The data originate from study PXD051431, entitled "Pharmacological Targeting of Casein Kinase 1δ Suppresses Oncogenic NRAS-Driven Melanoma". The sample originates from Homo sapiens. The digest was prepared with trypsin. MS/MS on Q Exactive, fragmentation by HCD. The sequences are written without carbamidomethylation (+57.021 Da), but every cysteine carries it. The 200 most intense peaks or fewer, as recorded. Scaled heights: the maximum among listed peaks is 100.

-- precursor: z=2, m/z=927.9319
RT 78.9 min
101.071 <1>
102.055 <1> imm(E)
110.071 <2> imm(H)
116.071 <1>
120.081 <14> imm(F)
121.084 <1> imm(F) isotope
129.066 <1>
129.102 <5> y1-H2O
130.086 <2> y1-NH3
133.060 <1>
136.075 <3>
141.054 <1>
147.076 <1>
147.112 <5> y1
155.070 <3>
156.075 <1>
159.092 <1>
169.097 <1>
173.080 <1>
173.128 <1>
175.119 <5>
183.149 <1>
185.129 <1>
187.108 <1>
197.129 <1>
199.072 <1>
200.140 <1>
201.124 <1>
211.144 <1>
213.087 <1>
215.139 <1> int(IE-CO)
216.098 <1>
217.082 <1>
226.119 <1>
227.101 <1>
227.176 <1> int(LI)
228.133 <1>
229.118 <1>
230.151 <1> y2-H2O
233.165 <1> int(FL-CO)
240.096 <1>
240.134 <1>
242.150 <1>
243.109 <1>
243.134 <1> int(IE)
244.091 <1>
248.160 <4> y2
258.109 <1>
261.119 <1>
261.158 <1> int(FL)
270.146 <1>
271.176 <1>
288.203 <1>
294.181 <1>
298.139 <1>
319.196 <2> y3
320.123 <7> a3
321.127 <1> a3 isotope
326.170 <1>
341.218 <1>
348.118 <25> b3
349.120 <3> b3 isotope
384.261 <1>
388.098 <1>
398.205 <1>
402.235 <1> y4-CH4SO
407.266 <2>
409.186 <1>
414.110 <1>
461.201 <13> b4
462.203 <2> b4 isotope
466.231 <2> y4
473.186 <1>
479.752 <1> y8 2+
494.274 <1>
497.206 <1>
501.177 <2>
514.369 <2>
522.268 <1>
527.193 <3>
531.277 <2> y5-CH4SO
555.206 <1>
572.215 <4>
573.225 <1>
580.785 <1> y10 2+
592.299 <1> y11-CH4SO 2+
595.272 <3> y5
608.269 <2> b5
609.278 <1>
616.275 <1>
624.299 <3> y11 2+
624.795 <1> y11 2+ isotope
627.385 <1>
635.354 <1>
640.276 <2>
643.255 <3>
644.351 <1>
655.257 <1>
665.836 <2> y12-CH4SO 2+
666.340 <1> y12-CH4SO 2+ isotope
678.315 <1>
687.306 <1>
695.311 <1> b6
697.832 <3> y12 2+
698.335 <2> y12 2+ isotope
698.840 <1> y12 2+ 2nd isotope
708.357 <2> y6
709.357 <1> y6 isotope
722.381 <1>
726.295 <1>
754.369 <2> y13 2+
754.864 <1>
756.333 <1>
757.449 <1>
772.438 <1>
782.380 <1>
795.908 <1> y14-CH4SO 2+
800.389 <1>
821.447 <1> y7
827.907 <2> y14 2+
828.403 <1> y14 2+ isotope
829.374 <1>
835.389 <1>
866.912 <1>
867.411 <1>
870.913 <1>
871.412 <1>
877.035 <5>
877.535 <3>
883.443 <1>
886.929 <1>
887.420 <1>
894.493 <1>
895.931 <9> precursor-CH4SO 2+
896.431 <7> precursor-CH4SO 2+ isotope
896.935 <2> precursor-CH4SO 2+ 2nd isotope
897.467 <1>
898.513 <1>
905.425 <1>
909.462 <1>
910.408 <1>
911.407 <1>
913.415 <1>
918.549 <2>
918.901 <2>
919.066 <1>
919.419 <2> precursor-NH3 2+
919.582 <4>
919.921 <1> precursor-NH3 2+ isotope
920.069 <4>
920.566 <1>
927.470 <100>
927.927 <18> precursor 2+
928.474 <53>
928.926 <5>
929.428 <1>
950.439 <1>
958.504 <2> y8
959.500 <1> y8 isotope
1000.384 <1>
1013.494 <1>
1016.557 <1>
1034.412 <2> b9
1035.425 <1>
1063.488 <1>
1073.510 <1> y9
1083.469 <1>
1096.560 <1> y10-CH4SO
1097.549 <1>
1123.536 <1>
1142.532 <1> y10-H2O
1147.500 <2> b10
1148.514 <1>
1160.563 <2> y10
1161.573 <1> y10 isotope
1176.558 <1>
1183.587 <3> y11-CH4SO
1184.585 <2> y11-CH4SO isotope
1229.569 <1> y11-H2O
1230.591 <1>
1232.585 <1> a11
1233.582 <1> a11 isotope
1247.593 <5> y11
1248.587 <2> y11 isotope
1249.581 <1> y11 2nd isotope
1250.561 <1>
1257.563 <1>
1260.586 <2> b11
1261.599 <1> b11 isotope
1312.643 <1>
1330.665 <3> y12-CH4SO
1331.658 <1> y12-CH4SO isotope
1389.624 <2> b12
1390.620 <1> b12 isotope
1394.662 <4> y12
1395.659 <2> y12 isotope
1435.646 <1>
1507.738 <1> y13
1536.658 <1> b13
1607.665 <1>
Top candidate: (fo)-GDFLFSSDHLIEM(ox)ATK
Chance of being right: 0.90
Modifications: formylation on the N-terminus and oxidation on M13 | Precursor error: -0.7 ppm | Share of listed intensity explained: 42% | Cleavages seen: 14 of 15 | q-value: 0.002 | From protein: Unconventional myosin-Ib (MYO1B, O43795) | Species: Homo sapiens